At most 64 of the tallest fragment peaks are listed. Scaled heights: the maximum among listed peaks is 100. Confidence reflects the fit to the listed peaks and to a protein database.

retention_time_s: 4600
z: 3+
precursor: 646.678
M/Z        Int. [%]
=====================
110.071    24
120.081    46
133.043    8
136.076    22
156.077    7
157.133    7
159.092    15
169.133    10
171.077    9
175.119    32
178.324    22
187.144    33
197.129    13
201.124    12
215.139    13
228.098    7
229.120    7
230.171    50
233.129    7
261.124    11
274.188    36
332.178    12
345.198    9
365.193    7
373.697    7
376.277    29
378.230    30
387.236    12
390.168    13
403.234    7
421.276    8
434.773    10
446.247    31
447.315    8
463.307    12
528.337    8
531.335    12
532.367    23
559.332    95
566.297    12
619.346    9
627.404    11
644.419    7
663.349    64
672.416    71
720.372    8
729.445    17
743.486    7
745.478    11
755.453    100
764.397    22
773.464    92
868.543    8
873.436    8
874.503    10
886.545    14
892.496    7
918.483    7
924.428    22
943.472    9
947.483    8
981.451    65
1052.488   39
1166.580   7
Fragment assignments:
175.119,y1
274.188,y2
403.234,y3
566.297,y4
663.349,y5
332.178,y5++
764.397,y6
924.428,y7
981.451,y8
1052.488,y9
345.198,b1
446.247,b2
559.332,b3
672.416,b4
773.464,b5
886.545,b6
373.697,y6-H2O++
755.453,b5-H2O
868.543,b6-H2O
531.335,a3
644.419,a4
187.144,int. TL-CO
197.129,int. TL-H2O
201.124,int. EV-CO
215.139,int. TL
229.120,int. EV
233.129,int. PY-CO
261.124,int. PY
390.168,int. PYE
133.043,imm C(cam)
136.076,imm Y
230.171,intact tag
Peptide call: [TMT6plex]-DTLLTLAGC[Carbamidomethyl]TPYEVR [confident, 99%]
Modified residues: a TMT 6/10/11-plex tag on the N-terminus and carbamidomethylation on C9
Intensity explained: 70%
Cleavages seen: 14 of 14
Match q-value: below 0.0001
Protein match: Probable E3 ubiquitin-protein ligase IRF2BPL (IRF2BPL, Q9H1B7)
Organism: Homo sapiens

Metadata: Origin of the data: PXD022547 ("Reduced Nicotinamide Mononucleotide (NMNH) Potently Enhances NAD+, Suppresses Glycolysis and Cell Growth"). The specimen is from Homo sapiens. Recorded for this sample: material: cultured cells. Proteins were cut into peptides with trypsin. Fragmentation: HCD; instrument: Orbitrap Fusion Lumos.